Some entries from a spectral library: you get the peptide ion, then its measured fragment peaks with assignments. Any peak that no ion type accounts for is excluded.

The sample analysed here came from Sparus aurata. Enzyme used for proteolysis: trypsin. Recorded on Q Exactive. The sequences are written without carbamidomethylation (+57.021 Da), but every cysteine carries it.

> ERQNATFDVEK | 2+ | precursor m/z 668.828
<pre>
962.430 <100.0> [b8]
147.112 <63.5> [y1]
129.102 <51.7> [y1-18]
130.086 <40.7> [y1-17]
258.145 <39.8> [y2-18]
1061.499 <29.3> [b9]
375.223 <24.7> [y3]
1190.534 <22.1> [b10]
276.155 <20.4> [y2]
700.335 <18.1> [b6]
599.286 <15.7> [b5]
604.305 <15.6> [y10^2+]
102.055 <13.7> [a1]
263.101 <10.6> [int(FD)]
120.081 <10.5> [immonium F]
847.398 <9.9> [b7]
481.718 <9.6> [b8^2+]
101.071 <9.2> [immonium Q]
490.248 <9.2> [y4]
819.410 <8.0> [a7]
660.317 <7.7> [p-17^2+]
</pre>
ID confidence: 99%